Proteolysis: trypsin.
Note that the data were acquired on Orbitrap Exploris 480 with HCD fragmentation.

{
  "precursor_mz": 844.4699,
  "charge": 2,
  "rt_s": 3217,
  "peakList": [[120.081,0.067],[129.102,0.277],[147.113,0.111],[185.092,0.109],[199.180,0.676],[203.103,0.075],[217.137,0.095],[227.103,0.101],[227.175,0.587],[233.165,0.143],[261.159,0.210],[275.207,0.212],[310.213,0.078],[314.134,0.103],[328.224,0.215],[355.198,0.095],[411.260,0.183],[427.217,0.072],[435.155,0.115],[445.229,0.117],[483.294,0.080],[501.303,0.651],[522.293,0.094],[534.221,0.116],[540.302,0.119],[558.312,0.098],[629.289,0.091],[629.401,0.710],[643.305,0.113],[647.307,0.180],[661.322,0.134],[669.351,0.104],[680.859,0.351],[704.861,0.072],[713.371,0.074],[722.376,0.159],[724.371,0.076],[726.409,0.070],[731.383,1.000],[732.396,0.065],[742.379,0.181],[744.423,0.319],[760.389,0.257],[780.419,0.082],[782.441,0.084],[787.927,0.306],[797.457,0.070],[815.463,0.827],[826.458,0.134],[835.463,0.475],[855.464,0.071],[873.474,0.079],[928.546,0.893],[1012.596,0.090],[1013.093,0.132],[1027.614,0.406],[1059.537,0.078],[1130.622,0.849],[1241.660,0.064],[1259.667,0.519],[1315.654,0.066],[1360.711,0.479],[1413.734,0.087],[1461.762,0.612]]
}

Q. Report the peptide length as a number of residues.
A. The peptide is 15 residues long.

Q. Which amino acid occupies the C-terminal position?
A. K, lysine.

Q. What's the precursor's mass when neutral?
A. A neutral mass of 1686.925 Da follows from (m/z − 1.00728) × 2.

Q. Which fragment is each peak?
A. 147.113 y1 +K; 275.207 y2 +K; 501.303 y4 +PE; 629.401 y5 +K; 744.423 y6 +D; 815.463 y7 +A; 928.546 y8 +I; 1027.614 y9 +V; 1130.622 y10 +C; 1259.667 y11 +E; 1360.711 y12 +T; 680.859 y12^2+; 1461.762 y13 +T; 731.383 y13^2+; 787.927 y14^2+ +L; 227.175 b2 +LL; 328.224 b3 +T; 558.312 b5 +TE; 661.322 b6 +C; 760.389 b7 +V; 873.474 b8 +I; 1059.537 b10 +AD; 1413.734 b13 +KPE; 129.102 y1-H2O; 483.294 y4-H2O; 726.409 y6-H2O; 797.457 y7-H2O; 1241.660 y11-H2O; 722.376 y13-H2O^2+; 310.213 b3-H2O; 411.260 b4-H2O; 540.302 b5-H2O; 742.379 b7-H2O; 855.464 b8-H2O; 199.180 a2; 732.396 a7; 835.463 p-H2O^2+; 185.092 int. TT-H2O; 203.103 int. TT; 227.103 int. PE; 355.198 int. KPE; 435.155 int. TTEC; 445.229 int. LTTE

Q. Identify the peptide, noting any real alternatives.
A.
- LLTTECVIADKPEKK [0.99]

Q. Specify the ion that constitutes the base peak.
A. Peak at m/z 731.383, assigned y13^2+: the last 13 residues (TTECVIADKPEKK), charge 2+.

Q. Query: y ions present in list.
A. y1, y2, y4, y5, y6, y7, y8, y9, y10, y11, y12, y13 and y14.